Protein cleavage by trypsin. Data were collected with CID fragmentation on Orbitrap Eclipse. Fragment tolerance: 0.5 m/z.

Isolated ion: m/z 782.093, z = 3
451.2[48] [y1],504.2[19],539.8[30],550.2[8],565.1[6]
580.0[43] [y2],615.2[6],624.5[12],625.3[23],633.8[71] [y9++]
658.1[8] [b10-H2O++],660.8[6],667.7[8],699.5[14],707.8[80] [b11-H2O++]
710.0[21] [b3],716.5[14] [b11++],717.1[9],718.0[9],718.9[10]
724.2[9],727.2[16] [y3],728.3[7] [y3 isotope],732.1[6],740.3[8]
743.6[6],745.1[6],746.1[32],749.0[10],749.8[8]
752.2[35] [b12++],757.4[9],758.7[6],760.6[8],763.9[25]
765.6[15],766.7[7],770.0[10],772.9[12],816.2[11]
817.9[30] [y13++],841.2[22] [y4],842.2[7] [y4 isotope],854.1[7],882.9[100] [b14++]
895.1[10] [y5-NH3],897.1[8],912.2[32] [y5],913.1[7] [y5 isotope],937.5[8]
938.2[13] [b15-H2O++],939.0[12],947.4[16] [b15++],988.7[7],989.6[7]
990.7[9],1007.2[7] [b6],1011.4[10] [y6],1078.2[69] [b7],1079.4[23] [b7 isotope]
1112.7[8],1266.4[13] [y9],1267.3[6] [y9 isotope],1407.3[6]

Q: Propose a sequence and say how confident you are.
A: [TMTpro]-ELYPEAAPGTVANFEK[TMTpro] (99%)

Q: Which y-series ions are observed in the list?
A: y1, y2, y3, y4, y5, y6, y9 and y13.

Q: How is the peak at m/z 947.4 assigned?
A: The signal at m/z 947.4 is annotated b15++: the first 15 residues (ELYPEAAPGTVANFE), charge 2+.

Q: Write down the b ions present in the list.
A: b3, b6, b7, b11, b12, b14 and b15.